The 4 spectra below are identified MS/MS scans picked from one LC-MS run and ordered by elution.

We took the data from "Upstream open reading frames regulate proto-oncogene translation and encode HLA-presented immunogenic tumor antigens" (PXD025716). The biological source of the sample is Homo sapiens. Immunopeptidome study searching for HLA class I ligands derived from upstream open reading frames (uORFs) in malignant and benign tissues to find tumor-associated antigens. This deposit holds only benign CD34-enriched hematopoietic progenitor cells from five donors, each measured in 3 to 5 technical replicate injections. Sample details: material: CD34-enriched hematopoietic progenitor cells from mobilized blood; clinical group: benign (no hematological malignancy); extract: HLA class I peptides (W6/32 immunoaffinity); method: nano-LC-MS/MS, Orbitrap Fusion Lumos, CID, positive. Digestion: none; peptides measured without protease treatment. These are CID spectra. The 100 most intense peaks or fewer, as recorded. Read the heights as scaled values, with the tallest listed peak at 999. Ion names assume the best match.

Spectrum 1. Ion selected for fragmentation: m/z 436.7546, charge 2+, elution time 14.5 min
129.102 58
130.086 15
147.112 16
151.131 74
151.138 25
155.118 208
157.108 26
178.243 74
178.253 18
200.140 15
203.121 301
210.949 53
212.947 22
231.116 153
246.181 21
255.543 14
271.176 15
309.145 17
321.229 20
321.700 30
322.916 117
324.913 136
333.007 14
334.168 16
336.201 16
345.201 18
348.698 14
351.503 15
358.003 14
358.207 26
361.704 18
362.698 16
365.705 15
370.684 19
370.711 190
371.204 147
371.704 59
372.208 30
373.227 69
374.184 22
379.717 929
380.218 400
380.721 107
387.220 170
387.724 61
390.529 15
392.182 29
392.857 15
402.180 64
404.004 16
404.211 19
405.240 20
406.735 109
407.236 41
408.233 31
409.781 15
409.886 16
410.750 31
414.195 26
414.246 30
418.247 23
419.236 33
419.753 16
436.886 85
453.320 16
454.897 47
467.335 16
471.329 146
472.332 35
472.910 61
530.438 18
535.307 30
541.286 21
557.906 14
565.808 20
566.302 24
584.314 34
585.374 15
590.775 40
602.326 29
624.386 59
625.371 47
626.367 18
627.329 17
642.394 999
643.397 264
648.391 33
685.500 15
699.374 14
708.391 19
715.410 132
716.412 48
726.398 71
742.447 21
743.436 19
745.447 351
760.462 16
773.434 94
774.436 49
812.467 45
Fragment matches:
147.112  y1 +K
246.181  y2 +V
471.329  y4 +PK
585.374  y5 +N
642.394  y6 +G
321.700  y6(2+)
773.434  y7 +M
387.220  y7(2+)
231.116  b2 +VM
402.180  b4 +GN
627.329  b6 +PK
726.398  b7 +V
129.102  y1-H2O
130.086  y1-NH3
453.320  y4-H2O
625.371  y6-NH3
708.391  b7-H2O
203.121  a2
374.184  a4
387.724  y7(2+) isotope
472.332  y4 isotope
643.397  y6 isotope
774.436  y7 isotope
Peptide: VMGNPKVK (confidence 99%)
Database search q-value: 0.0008

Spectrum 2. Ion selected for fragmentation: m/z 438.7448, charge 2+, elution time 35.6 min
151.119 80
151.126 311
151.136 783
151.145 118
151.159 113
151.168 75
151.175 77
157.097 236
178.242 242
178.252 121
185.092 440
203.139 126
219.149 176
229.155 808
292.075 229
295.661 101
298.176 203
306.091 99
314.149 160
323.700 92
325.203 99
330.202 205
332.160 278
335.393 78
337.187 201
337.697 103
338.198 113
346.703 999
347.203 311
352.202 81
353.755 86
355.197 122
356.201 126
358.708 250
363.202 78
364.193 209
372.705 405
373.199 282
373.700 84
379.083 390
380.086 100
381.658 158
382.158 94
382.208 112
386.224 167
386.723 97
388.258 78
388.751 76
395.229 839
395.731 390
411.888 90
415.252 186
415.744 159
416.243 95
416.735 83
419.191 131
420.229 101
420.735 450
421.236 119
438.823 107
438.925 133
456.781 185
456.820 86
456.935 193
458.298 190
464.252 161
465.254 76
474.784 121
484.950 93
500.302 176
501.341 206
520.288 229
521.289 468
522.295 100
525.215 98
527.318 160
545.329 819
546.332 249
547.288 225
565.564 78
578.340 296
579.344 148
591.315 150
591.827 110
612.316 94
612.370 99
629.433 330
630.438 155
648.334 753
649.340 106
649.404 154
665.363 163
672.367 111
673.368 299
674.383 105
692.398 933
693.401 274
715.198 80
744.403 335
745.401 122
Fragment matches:
229.155  y2 +PL
330.202  y3 +T
458.298  y4 +K
545.329  y5 +S
692.398  y6 +F
346.703  y6(2+)
395.229  y7(2+) +P
185.092  b2 +SP
332.160  b3 +F
419.191  b4 +S
547.288  b5 +K
648.334  b6 +T
373.199  b7(2+) +P
527.318  y5-H2O
674.383  y6-H2O
337.697  y6-H2O(2+)
386.224  y7-H2O(2+)
314.149  b3-H2O
364.193  b7-H2O(2+)
157.097  a2
363.202  internal-FSK
464.252  internal-FSKT
347.203  y6(2+) isotope
373.700  b7(2+) isotope
386.723  y7-H2O(2+) isotope
395.731  y7(2+) isotope
465.254  internal-FSKT isotope
546.332  y5 isotope
649.340  b6 isotope
693.401  y6 isotope
Peptide: SPFSKTPL (confidence 99%)
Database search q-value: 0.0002
Organism: Homo sapiens

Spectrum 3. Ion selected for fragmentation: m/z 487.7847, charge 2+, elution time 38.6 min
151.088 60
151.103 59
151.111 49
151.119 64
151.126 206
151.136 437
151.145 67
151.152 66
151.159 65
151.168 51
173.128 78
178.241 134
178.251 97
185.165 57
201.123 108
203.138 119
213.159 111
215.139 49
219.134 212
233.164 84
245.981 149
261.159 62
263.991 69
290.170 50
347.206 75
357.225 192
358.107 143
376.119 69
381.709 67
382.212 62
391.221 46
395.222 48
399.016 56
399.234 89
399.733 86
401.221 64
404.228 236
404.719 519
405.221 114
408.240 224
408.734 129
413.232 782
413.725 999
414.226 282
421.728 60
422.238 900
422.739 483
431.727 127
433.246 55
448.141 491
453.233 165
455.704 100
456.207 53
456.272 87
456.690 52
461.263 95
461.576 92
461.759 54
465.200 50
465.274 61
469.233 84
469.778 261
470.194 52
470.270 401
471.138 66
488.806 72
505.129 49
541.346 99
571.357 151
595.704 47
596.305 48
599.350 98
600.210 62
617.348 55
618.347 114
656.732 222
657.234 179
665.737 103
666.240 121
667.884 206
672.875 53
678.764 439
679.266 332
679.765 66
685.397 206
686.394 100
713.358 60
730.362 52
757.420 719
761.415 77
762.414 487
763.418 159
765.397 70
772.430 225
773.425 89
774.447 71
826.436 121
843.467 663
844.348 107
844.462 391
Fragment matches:
203.138  y2 +AL
290.170  y3 +S
618.347  y6 +LTN
774.447  y7 +R
201.123  b2 +SL
357.225  b3 +R
571.357  b5 +LT
685.397  b6 +N
772.430  b7 +S
843.467  b8 +A
422.238  b8(2+)
757.420  y7-NH3
826.436  b8-NH3
413.232  b8-H2O(2+)
413.725  b8-NH3(2+)
173.128  a2
414.226  b8-NH3(2+) isotope
422.739  b8(2+) isotope
Peptide: SLRLTNSAL (confidence 99%)
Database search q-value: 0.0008
Organism: Homo sapiens

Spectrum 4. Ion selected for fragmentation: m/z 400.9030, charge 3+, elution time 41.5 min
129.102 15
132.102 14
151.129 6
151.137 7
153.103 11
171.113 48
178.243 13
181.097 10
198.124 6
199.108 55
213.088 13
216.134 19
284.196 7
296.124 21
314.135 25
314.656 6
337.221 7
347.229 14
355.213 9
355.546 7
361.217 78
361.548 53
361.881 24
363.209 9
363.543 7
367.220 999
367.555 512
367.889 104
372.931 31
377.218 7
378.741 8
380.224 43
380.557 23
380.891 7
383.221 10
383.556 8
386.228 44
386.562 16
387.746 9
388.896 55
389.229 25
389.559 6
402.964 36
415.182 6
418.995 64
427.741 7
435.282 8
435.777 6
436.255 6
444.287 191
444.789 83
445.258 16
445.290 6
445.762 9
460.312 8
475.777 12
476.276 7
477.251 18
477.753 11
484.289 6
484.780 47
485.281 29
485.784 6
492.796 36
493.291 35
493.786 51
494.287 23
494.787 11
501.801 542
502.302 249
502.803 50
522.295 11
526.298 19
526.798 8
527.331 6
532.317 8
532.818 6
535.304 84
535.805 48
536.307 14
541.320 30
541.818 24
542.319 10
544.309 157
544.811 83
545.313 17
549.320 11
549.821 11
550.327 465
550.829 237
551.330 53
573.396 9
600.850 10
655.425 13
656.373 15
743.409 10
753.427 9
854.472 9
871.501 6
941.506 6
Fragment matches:
132.102  y1 +L
347.229  y3 +SK
460.312  y4 +L
573.396  y5 +I
444.287  y8(2+) +TGR
501.801  y9(2+) +D
550.327  y10(2+) +P
367.220  y10(3+)
199.108  b2 +TP
314.135  b3 +D
415.182  b4 +T
314.656  b6(2+) +GR
854.472  b8 +IL
427.741  b8(2+)
941.506  b9 +S
535.304  b10(2+) +K
435.282  y8-H2O(2+)
435.777  y8-NH3(2+)
492.796  y9-H2O(2+)
493.291  y9-NH3(2+)
541.320  y10-H2O(2+)
181.097  b2-H2O
296.124  b3-H2O
526.298  b10-H2O(2+)
171.113  a2
600.850  parent(2+)
198.124  internal-SK-H2O
213.088  internal-PD
216.134  internal-SK
367.555  y10(3+) isotope
367.889  y10(3+) 2nd isotope
444.789  y8(2+) isotope
445.290  y8(2+) 2nd isotope
502.302  y9(2+) isotope
502.803  y9(2+) 2nd isotope
526.798  b10-H2O(2+) isotope
535.805  b10(2+) isotope
536.307  b10(2+) 2nd isotope
541.818  y10-H2O(2+) isotope
542.319  y10-H2O(2+) 2nd isotope
550.829  y10(2+) isotope
551.330  y10(2+) 2nd isotope
Peptide: TPDTGRILSKL (confidence 99%)
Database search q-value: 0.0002